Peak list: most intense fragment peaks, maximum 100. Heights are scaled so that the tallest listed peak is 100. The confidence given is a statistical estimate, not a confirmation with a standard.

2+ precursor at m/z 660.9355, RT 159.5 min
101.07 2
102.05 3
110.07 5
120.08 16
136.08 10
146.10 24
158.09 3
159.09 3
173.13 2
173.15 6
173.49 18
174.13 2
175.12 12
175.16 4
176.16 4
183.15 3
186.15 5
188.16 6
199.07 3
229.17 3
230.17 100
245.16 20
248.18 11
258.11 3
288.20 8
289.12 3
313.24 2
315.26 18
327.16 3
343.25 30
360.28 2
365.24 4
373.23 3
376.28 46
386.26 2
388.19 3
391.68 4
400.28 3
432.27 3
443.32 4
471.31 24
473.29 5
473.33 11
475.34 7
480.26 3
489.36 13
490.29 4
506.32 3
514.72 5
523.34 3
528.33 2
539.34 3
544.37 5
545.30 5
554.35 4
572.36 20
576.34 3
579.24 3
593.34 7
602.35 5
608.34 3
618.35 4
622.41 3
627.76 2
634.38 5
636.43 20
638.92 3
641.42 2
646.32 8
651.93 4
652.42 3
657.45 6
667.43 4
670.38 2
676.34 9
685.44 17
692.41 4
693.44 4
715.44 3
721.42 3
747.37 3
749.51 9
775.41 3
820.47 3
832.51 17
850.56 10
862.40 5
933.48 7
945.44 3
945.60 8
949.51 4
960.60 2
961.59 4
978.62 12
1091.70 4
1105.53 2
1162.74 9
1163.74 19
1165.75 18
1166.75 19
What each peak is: y1 (376.28), y2 (489.36), y3 (636.43), y4 (749.51), y5 (850.56), y6 (978.62), b1 (343.25), b2 (471.31), b3 (572.36), b4 (685.44), b5 (832.51), b6 (945.60), y6-18 (960.60), y6-17 (961.59), b3-18 (554.35), b4-18 (667.43), a1 (315.26), a2 (443.32), a3 (544.37), a4 (657.45), p-18^2 (651.93), p-17^2 (652.42), Q immonium (101.07), F immonium (120.08), cleaved tag (230.17)
Leading candidate: (tmt)-LQTIFLK(tmt)
Confidence: 99%
PTMs: a TMT 6/10/11-plex tag on the N-terminus and a TMT 6/10/11-plex tag on K7 | Chemical formula: C58[13C]8H111N11[15N]2O14 | Calculated monoisotopic mass: 1319.8583 Da | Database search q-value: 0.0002 | Measured neutral mass: 1319.856 Da
Likely also present: (tmt)-ETADTDTAEQVIASFR/3 at m/z 661.67, with y1 (175.12), y4 (480.26), y5 (593.34), b4 (646.32), y6 (692.41), b5 (747.37), y7 (820.47), b6 (862.40), y8 (949.51)

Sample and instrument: The sample analysed here came from Sus scrofa domesticus. Experimental condition: strain: Large White; material: myocardial tissue. Digested with trypsin. Measured on Orbitrap Fusion (HCD).